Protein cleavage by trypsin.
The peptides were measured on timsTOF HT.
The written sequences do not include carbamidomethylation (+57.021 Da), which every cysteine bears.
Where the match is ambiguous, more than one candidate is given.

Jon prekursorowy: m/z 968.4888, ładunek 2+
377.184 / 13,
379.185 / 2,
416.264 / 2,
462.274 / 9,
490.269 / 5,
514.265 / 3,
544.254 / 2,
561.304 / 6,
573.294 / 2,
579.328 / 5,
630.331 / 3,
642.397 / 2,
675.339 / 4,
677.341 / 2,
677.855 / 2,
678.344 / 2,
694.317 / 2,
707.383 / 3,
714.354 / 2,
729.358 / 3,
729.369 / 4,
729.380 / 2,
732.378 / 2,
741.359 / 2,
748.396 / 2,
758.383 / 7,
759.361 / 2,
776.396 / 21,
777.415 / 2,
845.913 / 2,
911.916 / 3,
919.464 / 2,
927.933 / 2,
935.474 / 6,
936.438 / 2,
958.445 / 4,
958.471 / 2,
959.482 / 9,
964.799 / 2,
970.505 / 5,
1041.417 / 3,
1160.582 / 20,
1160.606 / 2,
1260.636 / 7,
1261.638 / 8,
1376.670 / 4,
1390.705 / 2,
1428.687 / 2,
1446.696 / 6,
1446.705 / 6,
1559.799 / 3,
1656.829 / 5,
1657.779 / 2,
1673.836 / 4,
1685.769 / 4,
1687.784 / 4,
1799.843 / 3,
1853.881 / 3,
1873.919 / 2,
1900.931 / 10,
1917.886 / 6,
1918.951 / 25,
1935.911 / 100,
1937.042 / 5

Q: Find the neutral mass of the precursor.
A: The calculation (m/z − 1.00728) × 2 returns 1934.963 Da.

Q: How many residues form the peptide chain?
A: The peptide has 16 residues.

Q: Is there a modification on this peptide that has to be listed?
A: No modification to report.

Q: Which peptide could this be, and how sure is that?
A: VYNIANTPQNNQYIQR (99%)

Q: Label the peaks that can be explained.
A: 377.18 = b3; 416.26 = y3; 462.27 = a4; 490.27 = b4; 561.30 = b5; 579.33 = y4; 675.34 = b6; 707.38 = y5; 748.40 = a7; 758.38 = b7-18; 759.36 = b7-17; 776.40 = b7; 935.47 = y7; 959.48 = parent-18(2+); 1160.58 = y9; 1261.64 = y10; 1428.69 = y12-18; 1446.71 = y12; 1559.80 = y13; 1656.83 = y14-17; 1673.84 = y14

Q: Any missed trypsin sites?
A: Missed cleavages: none.

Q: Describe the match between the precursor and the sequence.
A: Calculated m/z 968.4872 implies an error of +1.6 ppm.

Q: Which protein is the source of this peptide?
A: Protein glutaminase domain-containing protein (D1632_12140, A0A3M7L8S4), residues 70 to 85.

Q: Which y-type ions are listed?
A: y3, y4, y5, y7, y9, y10, y12, y13 and y14.